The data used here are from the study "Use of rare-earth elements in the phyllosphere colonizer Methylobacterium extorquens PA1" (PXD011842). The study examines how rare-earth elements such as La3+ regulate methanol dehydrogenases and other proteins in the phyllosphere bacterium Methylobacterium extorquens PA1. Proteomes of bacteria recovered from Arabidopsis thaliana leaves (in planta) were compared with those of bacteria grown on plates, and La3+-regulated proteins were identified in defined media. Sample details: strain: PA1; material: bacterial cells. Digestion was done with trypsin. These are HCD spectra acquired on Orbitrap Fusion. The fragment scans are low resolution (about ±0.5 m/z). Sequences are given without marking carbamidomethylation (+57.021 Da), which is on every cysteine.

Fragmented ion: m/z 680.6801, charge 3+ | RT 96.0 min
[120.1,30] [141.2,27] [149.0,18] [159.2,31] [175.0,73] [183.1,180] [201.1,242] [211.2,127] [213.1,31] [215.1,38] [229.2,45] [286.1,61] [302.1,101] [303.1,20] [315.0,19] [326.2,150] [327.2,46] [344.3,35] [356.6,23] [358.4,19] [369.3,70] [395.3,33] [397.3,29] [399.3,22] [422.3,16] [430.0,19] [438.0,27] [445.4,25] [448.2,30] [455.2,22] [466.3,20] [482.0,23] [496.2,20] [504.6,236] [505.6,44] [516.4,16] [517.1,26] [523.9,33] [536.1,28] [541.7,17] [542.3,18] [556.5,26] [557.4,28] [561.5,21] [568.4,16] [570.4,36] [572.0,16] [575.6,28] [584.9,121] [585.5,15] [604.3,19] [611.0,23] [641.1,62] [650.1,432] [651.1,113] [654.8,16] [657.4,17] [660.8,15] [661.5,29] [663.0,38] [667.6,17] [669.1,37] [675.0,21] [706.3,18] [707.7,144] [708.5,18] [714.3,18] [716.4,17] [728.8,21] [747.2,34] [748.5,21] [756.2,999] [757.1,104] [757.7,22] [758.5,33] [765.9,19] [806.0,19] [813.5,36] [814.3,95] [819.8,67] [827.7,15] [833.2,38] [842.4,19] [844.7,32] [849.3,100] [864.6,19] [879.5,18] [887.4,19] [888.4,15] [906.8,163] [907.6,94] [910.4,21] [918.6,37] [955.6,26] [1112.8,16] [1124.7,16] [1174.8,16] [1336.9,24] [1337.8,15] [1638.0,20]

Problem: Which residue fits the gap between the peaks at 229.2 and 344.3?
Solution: A difference of 115.1 is observed; it matches aspartate (D), residue mass 115.0.

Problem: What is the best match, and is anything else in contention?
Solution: EVDADPDMPLLWVIRDR - 99%

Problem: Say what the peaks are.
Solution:
y12 2+	756.2
y10 2+	650.1
a2	201.1
y12 3+	504.6
y15 2+	906.8
b3-H2O	326.2
y11 2+	707.7
b2-H2O	211.2
y9 2+	584.9
y14 2+	849.3
y1	175.0
b2	229.2
y13 2+	813.5
b3	344.3
Imm-W	159.2
b4-H2O	397.3
y8 2+	536.1

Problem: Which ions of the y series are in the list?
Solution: y1, y8, y9, y10, y11, y12, y13, y14 and y15.

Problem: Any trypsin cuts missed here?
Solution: 1 in total, after R15.

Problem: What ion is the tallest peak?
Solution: That's y12 2+ at m/z 756.2, in other words the last 12 residues (PDMPLLWVIRDR), charge 2+.

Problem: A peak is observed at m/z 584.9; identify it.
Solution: The identity of the m/z 584.9 peak is y9 2+: the last 9 residues (PLLWVIRDR), charge 2+.